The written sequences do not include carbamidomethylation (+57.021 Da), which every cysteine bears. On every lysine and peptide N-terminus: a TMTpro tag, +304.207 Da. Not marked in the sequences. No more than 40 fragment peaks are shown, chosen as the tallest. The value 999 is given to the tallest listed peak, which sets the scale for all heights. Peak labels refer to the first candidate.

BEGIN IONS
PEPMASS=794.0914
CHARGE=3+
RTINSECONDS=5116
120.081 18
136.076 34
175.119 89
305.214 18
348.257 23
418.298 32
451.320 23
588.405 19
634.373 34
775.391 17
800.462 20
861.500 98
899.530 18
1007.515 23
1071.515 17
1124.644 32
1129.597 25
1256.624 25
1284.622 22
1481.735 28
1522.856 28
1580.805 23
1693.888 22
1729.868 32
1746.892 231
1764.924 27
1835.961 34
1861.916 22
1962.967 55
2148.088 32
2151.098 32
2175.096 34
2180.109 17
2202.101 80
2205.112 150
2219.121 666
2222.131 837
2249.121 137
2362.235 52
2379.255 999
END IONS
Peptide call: no confident match
Observed mass: 2379.252 Da

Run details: Species: Rattus norvegicus. Sample conditions: material: hippocampus; time: aged (70 weeks old at start); tmt mix: ethanol gavage and water gavage rats; fraction: 4. Enzyme used for proteolysis: trypsin. Data were collected on Q Exactive HF.